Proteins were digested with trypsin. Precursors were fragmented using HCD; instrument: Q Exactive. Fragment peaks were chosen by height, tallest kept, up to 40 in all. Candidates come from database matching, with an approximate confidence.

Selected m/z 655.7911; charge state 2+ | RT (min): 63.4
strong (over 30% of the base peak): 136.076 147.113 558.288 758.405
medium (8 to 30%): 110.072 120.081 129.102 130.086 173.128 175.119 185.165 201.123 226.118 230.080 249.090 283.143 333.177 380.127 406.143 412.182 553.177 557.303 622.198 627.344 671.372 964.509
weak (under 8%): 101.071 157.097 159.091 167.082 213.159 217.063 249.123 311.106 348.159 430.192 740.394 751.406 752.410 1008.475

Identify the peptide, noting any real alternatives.
(pyro)-QMYM(ox)SLPQGEK, probability 99%

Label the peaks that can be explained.
147.11  y(1)
333.18  y(3)
558.29  y(5)
671.37  y(6)
758.41  y(7)
406.14  b(3)
553.18  b(4)
129.10  y(1)-H2O
130.09  y(1)-NH3
740.39  y(7)-H2O
622.20  b(5)-H2O
173.13  internal SL-CO
201.12  internal SL
226.12  internal PQ
311.11  internal YM(ox)
348.16  internal M(ox)SL
412.18  internal PQGE
101.07  immonium Q
136.08  immonium Y

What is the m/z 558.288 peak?
The peak at m/z 558.288 belongs to y(5), i.e. the last 5 residues (PQGEK), charge 1+.

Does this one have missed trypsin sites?
Zero missed sites.